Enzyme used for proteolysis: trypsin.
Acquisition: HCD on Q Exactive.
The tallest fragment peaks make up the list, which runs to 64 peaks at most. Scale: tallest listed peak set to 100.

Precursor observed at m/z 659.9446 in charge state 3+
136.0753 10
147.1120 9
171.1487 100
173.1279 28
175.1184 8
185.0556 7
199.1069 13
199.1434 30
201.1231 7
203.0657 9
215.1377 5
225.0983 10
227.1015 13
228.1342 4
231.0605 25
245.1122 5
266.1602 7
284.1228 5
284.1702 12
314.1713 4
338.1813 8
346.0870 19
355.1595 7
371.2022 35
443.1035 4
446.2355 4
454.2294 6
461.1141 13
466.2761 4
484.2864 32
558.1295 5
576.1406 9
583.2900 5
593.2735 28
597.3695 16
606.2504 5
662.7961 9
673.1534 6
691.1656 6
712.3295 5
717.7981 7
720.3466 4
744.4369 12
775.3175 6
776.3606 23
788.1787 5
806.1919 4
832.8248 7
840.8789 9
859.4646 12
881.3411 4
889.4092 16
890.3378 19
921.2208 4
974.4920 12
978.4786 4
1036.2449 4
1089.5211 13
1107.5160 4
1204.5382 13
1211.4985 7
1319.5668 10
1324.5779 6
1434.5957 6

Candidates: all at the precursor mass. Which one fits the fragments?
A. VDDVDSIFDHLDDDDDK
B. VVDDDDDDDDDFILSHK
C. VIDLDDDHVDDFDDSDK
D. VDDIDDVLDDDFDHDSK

Final answer: B, VVDDDDDDDDDFILSHK. Ion types: b and y; matched: 4 for A, 18 for B, 1 for C and 1 for D.

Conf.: very strong, 99%
Annotation: 147.1120 = y1, 284.1702 = y2, 371.2022 = y3, 484.2864 = y4, 597.3695 = y5, 744.4369 = y6, 859.4646 = y7, 974.4920 = y8, 1089.5211 = y9, 1204.5382 = y10, 1319.5668 = y11, 1434.5957 = y12, 717.7981 = y12++, 775.3175 = y13++, 832.8248 = y14++, 890.3378 = y15++, 199.1434 = b2, 314.1713 = b3, 266.1602 = y2-H2O, 466.2761 = y4-H2O, 881.3411 = y15-H2O++, 171.1487 = a2, 173.1279 = int. LS-CO, 201.1231 = int. LS, 203.0657 = int. DD-CO, 225.0983 = int. SH, 231.0605 = int. DD, 338.1813 = int. LSH, 346.0870 = int. DDD, 461.1141 = int. DDDD